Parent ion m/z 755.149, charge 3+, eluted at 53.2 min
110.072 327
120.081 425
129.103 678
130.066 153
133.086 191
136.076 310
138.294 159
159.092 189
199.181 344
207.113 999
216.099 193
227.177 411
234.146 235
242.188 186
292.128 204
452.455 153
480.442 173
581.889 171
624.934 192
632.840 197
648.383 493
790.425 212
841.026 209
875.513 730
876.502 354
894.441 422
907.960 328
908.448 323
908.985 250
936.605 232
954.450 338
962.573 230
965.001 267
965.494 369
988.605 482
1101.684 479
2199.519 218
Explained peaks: 120.081 immonium F; 199.181 a2; 227.177 b2; 581.889 b11²⁺; 648.383 y6; 841.026 y16²⁺; 875.513 y8; 962.573 y18²⁺; 988.605 y9; 1101.684 y10
Assignment: IILKDPAVKAILINIFGGIVR
Reliability: 0.90
PTMs: none
Chemical formula: C108H187N27O25
Calculated monoisotopic mass: 2262.4191 Da
Backbone bonds with an ion: 7 of 20
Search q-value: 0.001
Protein: Succinate--CoA ligase [ADP-forming] subunit beta (sucC, F0RFX9)
Protein positions: 313-333
Taxon: Cellulophaga lytica
Observed mass: 2262.425 Da

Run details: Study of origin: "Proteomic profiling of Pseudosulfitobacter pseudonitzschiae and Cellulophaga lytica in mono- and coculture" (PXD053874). Organisms in this study: Cellulophaga lytica and Pseudosulfitobacter pseudonitzschiae. Sample details: material: cells from agar colonies; medium: RMAR agar (1.2% agar). Protease for the digest: trypsin. The spectra come from Orbitrap Exploris 480, and fragmentation was by HCD.